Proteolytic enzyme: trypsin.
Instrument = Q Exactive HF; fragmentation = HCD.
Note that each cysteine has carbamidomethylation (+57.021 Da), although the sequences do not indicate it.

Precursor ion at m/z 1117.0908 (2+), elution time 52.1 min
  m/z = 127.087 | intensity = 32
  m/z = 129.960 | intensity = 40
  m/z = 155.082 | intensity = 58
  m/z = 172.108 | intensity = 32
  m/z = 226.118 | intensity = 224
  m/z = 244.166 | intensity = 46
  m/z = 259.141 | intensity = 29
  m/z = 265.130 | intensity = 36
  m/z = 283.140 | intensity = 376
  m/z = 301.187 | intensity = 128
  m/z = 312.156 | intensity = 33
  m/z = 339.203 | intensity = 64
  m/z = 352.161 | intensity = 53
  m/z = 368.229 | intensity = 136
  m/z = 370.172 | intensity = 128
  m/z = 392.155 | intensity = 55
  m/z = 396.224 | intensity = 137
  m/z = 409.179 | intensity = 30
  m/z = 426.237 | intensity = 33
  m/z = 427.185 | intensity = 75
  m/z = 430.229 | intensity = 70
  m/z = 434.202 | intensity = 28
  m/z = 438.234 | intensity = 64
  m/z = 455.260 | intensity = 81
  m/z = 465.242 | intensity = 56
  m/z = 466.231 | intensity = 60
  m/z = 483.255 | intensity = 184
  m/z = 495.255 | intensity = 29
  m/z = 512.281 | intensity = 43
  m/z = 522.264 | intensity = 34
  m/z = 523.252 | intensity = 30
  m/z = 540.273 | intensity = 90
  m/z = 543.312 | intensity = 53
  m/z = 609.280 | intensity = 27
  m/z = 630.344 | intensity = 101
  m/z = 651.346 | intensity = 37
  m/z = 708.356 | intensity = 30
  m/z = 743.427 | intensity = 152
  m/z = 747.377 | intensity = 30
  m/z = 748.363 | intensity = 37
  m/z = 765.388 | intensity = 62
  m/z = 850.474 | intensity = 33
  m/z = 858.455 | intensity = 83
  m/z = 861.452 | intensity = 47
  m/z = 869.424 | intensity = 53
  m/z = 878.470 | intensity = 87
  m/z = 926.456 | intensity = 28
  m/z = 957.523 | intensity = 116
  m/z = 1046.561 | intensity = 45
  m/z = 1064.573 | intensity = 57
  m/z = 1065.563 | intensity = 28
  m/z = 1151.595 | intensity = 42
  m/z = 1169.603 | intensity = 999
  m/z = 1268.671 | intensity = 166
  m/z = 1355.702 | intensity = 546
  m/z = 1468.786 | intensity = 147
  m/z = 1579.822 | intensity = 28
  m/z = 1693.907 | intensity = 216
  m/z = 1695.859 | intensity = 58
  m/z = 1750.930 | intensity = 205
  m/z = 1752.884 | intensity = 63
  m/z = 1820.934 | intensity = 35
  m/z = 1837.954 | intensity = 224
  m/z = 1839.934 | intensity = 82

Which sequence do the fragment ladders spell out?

The precursor is at m/z 1117.0908, its charge is 2+, and its neutral mass is 2232.167 Da.

The y ladder begins at 19.018 (water plus a proton) and is read from the C-terminus:
y2 244.166: +225.148 = a gap that could be K + P
y3 301.187: +57.021 = G
y4 430.229: +129.042 = E
y5 543.312: +113.083 = L/I
y6 630.344: +87.032 = S
y7 743.427: +113.083 = L/I
y8 858.455: +115.028 = D
y9 957.523: +99.068 = V
y11 1169.603: +212.080 = a gap that could be D + P
y12 1268.671: +99.068 = V
y13 1355.702: +87.031 = S
y14 1468.786: +113.084 = L/I
y16 1693.907: +225.121 = a gap that could be P + Q
y17 1750.930: +57.023 = G
y18 1837.954: +87.024 = S
Whole peptide (MH+) minus the last y ion: 395.22 = a gap, not read here

b series, read from the N-terminus, starting from a proton (1.007):
b2 155.082: +154.075 = a gap that could be G + P
b3 283.140: +128.058 = Q
b4 396.224: +113.084 = L/I
b5 483.255: +87.031 = S
b6 540.273: +57.018 = G
b8 765.388: +225.115 = a gap that could be P + Q
b9 878.470: +113.082 = L/I
b11 1064.573: +186.103 = a gap that could be S + V

Result: {154.075}QLSG{225.115}LSV{212.080}VDLSLEG{225.148}, incomplete where a mass is shown. I and L are not distinguished.

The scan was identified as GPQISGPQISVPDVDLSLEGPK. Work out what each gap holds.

154.075 = GP (calculated 154.074)
225.115 = PQ (calculated 225.111)
212.080 = PD (calculated 212.080)
225.148 = PK (calculated 225.148)
The peptide's calculated mass is 2232.164 Da.

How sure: 99%
Fragment assignments: y2 (244.166), y3 (301.187), y4 (430.229), y5 (543.312), y6 (630.344), y7 (743.427), y8 (858.455), y9 (957.523), y11 (1169.603), y12 (1268.671), y13 (1355.702), y14 (1468.786), y16 (1693.907), y17 (1750.930), y18 (1837.954), b2 (155.082), b3 (283.140), b4 (396.224), b5 (483.255), b6 (540.273), b8 (765.388), b9 (878.470), b11 (1064.573), y11-H2O (1151.595), y15-NH3 (1579.822), y18-NH3 (1820.934), b3-H2O (265.130), b5-H2O (465.242), b5-NH3 (466.231), b6-H2O (522.264), b6-NH3 (523.252), b8-H2O (747.377), b8-NH3 (748.363), b9-NH3 (861.452), b11-H2O (1046.561), a2 (127.087), a4 (368.229), a5 (455.260), a6 (512.281), a9 (850.474), int. PQ (226.118), int. VPD (312.156), int. PQI (339.203), int. SGPQ (370.172), int. PQIS (426.237), int. PDVD (427.185)